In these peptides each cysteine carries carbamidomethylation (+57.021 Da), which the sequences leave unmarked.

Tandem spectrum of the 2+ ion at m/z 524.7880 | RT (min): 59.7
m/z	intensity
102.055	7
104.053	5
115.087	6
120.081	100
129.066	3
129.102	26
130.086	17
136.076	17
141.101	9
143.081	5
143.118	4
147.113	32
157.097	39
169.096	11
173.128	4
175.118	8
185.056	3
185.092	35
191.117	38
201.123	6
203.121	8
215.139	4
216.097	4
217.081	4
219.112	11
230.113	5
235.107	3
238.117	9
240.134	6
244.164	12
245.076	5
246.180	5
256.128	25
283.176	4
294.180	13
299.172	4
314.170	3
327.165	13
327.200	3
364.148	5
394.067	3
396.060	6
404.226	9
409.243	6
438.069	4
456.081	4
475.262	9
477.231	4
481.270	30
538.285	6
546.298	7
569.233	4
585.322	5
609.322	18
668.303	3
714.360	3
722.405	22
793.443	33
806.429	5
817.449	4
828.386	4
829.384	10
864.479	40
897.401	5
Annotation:
864.479: y8
157.097: a2
185.092: b2
793.443: y7
147.113: y1
481.270: y9++
129.102: y1-H2O
256.128: b3
722.405: y6
609.322: y5
130.086: y1-NH3
136.076: Imm-Y
327.165: b4
169.096: PA internal
141.101: PA-CO internal
238.117: b3-H2O
102.055: Imm-E
240.134: PAA internal
538.285: y4
115.087: AA-CO internal
409.243: y3
246.180: y2
143.081: AA internal
364.148: AEY internal
477.231: LAEY internal
299.172: a4
327.200: AALA internal
314.170: LAE internal
Shortlist:
#1 SPAALAEYVK [near certain]
Modified residues: none | Formula: C48H77N11O15 | Calculated mass: 1047.5601 Da | Intensity explained: 57% | Bonds covered: 9 of 9 | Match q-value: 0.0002 | Source protein: AAA+ ATPase domain-containing protein (AXG93_2752s1710, A0A176VWA3) | Residues: 114-123 | Species: Marchantia polymorpha | Precursor neutral mass: 1047.561 Da | Order taken from the database: none

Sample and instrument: Sampled organism(s): Marchantia polymorpha. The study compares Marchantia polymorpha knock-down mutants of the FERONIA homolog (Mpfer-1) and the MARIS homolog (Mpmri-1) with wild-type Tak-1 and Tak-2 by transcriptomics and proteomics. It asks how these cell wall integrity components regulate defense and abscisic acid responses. Sample details: run type: fraction series; material: thallus with rhizoids; pooled conditions: Tak-1, Tak-2, Mpfer-1, Mpmri-1; extract: strong cation exchange fractionation; fraction: SCX fraction 5. Digestion was done with trypsin. Fragmentation: HCD; instrument: Q Exactive Plus.